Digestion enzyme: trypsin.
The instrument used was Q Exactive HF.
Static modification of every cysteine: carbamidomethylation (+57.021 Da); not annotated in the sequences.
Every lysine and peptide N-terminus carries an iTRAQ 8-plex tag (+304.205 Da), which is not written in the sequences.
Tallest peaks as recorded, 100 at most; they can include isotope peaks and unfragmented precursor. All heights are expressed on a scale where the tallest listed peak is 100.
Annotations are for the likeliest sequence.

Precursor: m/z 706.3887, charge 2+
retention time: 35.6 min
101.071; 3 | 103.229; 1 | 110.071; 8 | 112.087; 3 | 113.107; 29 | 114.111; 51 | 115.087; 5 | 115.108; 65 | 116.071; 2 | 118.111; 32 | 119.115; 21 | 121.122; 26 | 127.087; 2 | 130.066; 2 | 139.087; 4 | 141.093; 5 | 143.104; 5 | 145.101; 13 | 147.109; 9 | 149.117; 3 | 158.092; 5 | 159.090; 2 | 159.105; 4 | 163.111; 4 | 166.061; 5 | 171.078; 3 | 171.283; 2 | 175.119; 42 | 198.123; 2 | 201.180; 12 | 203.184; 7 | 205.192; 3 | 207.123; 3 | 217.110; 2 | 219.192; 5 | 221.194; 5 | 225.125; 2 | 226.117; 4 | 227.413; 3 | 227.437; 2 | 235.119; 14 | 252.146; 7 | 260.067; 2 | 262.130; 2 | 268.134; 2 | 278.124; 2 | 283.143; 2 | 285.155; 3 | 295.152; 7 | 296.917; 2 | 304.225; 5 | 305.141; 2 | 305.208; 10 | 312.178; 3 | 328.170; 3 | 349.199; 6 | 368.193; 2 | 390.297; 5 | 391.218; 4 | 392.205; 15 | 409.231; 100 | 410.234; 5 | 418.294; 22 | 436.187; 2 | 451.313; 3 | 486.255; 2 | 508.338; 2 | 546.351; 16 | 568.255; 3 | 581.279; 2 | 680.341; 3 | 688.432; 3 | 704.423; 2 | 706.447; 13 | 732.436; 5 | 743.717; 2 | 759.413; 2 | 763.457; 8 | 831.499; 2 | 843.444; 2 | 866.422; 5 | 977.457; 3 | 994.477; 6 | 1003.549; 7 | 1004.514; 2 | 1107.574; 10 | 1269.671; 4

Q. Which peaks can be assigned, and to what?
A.
409.231  y(3)
115.108  reporter ion
114.111  reporter ion
175.119  y(1)
118.111  reporter ion
113.107  reporter ion
121.122  reporter ion
418.294  b(1)
119.115  reporter ion
546.351  b(2)
392.205  y(3)-17
235.119  int(PH)
110.071  imm(H)
1003.549  b(6)
295.152  y(2)-17
994.477  y(8)
410.234  y(3) isotope
158.092  y(1)-17
866.422  y(7)
390.297  a(1)
732.436  b(3)
391.218  y(3)-18
207.123  int(PH-28)
977.457  y(8)-17
312.178  y(2)
112.087  imm(R-17)
101.071  imm(Q)
680.341  y(6)
159.090  imm(W)
831.499  b(4)
581.279  y(5)
704.423  a(3)

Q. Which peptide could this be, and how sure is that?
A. IQWVGDPHR
Confidence: confident, 99%

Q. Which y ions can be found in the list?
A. y1, y2, y3, y5, y6, y7 and y8.